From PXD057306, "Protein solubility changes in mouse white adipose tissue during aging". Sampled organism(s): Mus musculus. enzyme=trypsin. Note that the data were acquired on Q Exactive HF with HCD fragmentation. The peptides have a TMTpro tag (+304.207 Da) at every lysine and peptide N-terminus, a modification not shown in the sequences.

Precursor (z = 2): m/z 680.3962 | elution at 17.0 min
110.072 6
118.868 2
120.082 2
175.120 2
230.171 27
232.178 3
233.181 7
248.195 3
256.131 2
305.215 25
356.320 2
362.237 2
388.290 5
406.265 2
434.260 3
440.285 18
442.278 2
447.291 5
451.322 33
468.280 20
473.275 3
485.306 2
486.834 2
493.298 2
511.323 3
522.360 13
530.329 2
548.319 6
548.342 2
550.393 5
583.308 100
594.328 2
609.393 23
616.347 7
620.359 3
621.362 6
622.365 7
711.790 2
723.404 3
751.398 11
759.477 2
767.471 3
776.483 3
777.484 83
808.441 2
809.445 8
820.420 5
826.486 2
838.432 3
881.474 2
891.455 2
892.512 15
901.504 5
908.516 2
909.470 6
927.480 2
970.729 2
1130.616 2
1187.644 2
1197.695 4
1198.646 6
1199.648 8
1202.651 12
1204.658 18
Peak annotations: 451.322 = y1 +K; 522.360 = y2 +A; 609.393 = y3 +S; 777.484 = y5 +PA; 892.512 = y6 +D; 468.280 = b1 +Y; 583.308 = b2 +D; 751.398 = b4 +PA; 838.432 = b5 +S; 909.470 = b6 +A; 759.477 = y5-H2O; 820.420 = b5-H2O; 891.455 = b6-H2O; 440.285 = a1; 723.404 = a4; 881.474 = a6; 256.131 = int PAS; 305.215 = intact tag
Top hit: YDPASAK - highly likely, 95%
Modifications: only the fixed ones
Formula: C49[13C]14H100N10[15N]4O18
Theoretical neutral mass: 1358.7691 Da
Error: +6.4 ppm
Share of listed intensity explained: 64%
Bond coverage: 5 of 6
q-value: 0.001
From protein: Carbonic anhydrase 13 (Ca13, Q9D6N1)
Protein's organism: Mus musculus
Residues the ladder does not order: P3-A4